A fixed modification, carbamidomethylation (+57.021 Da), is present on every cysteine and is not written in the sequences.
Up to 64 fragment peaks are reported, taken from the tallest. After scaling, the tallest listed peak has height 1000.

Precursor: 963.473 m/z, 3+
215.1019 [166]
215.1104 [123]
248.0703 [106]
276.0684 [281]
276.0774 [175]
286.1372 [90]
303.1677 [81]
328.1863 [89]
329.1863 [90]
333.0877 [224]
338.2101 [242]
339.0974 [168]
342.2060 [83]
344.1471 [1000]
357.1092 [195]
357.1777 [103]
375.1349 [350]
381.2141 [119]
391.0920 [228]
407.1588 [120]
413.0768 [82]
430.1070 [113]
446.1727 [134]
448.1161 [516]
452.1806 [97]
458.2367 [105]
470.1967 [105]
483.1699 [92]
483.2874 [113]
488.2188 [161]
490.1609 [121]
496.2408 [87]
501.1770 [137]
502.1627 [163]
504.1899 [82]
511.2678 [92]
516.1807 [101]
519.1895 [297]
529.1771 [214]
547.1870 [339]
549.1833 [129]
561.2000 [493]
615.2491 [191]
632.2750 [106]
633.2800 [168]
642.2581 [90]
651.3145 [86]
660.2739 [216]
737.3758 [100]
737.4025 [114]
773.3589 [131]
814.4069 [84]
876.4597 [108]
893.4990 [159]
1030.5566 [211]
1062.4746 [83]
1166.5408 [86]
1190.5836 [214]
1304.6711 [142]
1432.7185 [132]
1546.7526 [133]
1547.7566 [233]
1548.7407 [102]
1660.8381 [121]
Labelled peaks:
381.2141 → y3
737.3758 → y7
893.4990 → y8
1030.5566 → y9
1190.5836 → y10
1432.7185 → y12
1546.7526 → y13
215.1019 → b2
344.1471 → b3
876.4597 → y8-NH3
328.1863 → DVI internal
333.0877 → GDC internal
342.2060 → VEL internal
357.1777 → INE internal
375.1349 → CDV internal
391.0920 → DCD internal
407.1588 → GGEY internal
446.1727 → LGDC internal
448.1161 → GDCD internal
488.2188 → CDVI internal
490.1609 → DCDV internal
1547.7566 → y13 isotope
Putative IDs:
#1 DVELLGDCDVIINELCHRLGGEYAK [0.90]
Elemental formula: C123H198N34O42S2
Calculated monoisotopic mass: 2887.3844 Da
Explained intensity: 43%
Backbone bonds with an ion: 9 of 24
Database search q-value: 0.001
From protein: NAD-dependent protein deacetylase sirtuin-1 (SIRT1, Q96EB6)
Precursor neutral mass: 2887.397 Da
Cleavage: one end was not made by the enzyme

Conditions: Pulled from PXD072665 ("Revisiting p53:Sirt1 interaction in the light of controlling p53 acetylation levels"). Origin (species): Homo sapiens. Sample details: material: recombinant Sirt1; treatment: DSBU cross-linking; extract: AspN and trypsin digest. The digestion used trypsin.